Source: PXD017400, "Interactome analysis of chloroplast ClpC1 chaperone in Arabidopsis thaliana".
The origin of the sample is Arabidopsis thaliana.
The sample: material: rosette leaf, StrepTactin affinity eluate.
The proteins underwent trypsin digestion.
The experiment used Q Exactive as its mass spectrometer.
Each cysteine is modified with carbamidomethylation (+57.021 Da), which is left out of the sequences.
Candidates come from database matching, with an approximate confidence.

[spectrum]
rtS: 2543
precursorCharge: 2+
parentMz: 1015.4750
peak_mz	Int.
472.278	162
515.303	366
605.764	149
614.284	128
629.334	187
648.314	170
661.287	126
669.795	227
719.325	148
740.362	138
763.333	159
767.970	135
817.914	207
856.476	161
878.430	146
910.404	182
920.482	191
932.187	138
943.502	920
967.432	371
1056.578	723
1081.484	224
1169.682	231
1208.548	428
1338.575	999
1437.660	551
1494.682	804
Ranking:
1. YHTVFDFGNEQVGFAEAV, firm, 99%
PTMs: none
Matched intensity: 49%
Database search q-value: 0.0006
Precursor neutral mass: 2028.935 Da
Fragment annotation:
- 1338.575: b11
- 1494.682: b13
- 1437.660: b12
- 967.432: b8
- 669.795: b11²⁺
- 1081.484: b9
- 910.404: b7
- 648.314: b5
- 763.333: b6
- 605.764: b10²⁺
- 719.325: b12²⁺
- 661.287: b11-NH3²⁺